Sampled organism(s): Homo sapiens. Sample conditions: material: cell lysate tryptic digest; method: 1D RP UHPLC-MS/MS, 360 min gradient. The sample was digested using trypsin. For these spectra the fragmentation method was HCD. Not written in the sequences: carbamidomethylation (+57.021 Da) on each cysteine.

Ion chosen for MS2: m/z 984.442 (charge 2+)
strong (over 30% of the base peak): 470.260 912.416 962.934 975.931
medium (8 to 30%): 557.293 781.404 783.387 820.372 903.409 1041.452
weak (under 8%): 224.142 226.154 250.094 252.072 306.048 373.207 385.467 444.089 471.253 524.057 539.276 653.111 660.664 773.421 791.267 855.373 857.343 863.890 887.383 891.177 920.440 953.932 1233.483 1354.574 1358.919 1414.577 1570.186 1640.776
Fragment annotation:
  226.154 int(PK)
  373.207 y3
  470.260 y4
  539.276 y5-H2O
  557.293 y5
  783.387 y7
  820.372 y14++
  855.373 y15-NH3++
  863.890 y15++
  903.409 y16-H2O++
  912.416 y8
  975.931 prec-NH3++
  1414.577 y12
Possible sequences:
1) (carb)-TPSPKEEDEEPESPPEK (confidence 0.99)
Chemical formula: C82H126N20O36
Calculated mass: 1966.8644 Da
Share of listed intensity explained: 50%
Species: Homo sapiens